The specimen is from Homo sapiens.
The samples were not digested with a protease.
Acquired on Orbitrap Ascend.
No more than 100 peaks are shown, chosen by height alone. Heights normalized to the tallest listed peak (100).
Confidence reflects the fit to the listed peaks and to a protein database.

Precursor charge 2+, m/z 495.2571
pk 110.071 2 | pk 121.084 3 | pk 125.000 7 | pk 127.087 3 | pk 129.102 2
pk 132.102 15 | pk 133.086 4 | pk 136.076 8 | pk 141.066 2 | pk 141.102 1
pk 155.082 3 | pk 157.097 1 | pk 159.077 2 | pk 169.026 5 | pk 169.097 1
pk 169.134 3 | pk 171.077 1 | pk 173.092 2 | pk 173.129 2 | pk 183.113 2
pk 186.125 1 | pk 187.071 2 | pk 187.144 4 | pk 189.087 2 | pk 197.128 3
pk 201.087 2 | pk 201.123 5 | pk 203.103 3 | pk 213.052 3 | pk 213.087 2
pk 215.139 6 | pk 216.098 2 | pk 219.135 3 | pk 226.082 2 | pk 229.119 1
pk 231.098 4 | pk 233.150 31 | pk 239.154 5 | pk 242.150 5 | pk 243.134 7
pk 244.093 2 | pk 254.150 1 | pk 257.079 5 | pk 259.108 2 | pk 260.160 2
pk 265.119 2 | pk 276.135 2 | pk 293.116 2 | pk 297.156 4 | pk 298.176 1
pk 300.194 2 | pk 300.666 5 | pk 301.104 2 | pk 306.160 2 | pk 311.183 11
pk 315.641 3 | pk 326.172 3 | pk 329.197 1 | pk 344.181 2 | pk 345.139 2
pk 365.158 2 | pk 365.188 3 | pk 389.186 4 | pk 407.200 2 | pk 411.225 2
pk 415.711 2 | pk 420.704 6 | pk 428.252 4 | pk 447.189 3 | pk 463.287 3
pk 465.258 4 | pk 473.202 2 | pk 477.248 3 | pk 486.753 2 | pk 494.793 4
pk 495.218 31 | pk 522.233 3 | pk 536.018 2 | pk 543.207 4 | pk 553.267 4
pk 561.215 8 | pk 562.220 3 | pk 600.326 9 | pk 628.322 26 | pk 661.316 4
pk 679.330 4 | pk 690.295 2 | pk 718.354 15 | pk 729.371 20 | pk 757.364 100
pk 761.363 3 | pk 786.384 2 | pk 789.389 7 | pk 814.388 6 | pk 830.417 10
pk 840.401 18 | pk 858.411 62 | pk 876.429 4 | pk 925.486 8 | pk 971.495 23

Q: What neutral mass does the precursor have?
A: First m/z − 1.00728, then × 2: 988.500 Da.

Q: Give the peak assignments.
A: b7 757.364; b8 858.411; y2 233.150; b6 628.322; a7 729.371; b8-H2O 840.401; y1 132.102; b3 311.183; a8 830.417; a6 600.326; immonium Y 136.076; y2-H2O 215.139; b8-H2O^2 420.704; b5 465.258; internal ET 231.098; y6-H2O 661.316; y6 679.330; internal PGYE 447.189; a2 127.087; b2 155.082; internal ET-CO 203.103; y3-H2O 344.181; internal ET-H2O 213.087; internal YE 293.116; internal YE-CO 265.119

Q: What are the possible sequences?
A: GPRPGYETL (very strong, 99%)

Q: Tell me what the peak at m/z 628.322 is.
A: m/z: 628.322 | Ion: b6 | Description: the first 6 residues (GPRPGY), charge 1+

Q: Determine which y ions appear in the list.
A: y1, y2 and y6.